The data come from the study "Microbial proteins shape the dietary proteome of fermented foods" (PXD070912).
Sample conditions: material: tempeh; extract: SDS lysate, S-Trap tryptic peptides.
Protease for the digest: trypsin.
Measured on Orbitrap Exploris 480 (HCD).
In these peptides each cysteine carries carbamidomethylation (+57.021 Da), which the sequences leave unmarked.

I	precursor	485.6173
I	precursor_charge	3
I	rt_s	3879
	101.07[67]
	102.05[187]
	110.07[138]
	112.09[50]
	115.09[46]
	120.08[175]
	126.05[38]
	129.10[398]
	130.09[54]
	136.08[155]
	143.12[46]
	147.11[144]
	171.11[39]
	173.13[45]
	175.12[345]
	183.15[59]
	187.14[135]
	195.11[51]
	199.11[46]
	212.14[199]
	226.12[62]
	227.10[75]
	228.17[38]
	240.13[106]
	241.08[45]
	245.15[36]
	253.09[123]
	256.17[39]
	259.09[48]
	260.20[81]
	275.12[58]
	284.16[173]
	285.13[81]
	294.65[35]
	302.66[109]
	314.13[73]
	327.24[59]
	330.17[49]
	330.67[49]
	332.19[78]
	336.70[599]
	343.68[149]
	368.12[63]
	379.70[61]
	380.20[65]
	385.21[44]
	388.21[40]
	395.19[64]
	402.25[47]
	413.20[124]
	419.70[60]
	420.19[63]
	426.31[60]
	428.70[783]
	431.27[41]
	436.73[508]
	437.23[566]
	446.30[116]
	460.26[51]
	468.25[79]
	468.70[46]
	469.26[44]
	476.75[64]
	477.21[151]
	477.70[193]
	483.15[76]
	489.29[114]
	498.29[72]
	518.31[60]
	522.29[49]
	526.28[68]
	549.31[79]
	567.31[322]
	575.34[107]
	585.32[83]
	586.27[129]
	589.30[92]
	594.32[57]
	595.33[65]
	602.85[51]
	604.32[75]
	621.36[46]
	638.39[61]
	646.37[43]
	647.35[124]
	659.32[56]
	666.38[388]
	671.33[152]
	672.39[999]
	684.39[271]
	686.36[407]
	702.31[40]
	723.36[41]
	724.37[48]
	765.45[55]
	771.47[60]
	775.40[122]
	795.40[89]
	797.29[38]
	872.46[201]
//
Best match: EEVKVVVPESVLK
Est. probability: 0.99
Competing matches: none
Monoisotopic mass: 1453.8392 Da; Explained intensity: 36%; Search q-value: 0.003; Observed mass: 1453.830 Da; Termini: one end was not made by the enzyme; Order taken from the database: V3-V5, S10-V11
Explained peaks: 672.39 = y6; 336.70 = y6++; 129.10 = y1-H2O; 666.38 = b6-H2O; 567.31 = b5-H2O; 684.39 = b6; 102.05 = a1; 284.16 = b5-H2O++; 147.11 = y1; 413.20 = int. VPES; 446.30 = y4; 575.34 = y5; 585.32 = b5; 260.20 = y2; 468.25 = b4-H2O; 314.13 = int. PES; 426.31 = int. VKVV; 771.47 = y7; 327.24 = int. VKV; 765.45 = b7-H2O; 130.09 = y1-NH3; 330.17 = a3; 259.09 = b2; 241.08 = b2-H2O; 646.37 = b12-NH3++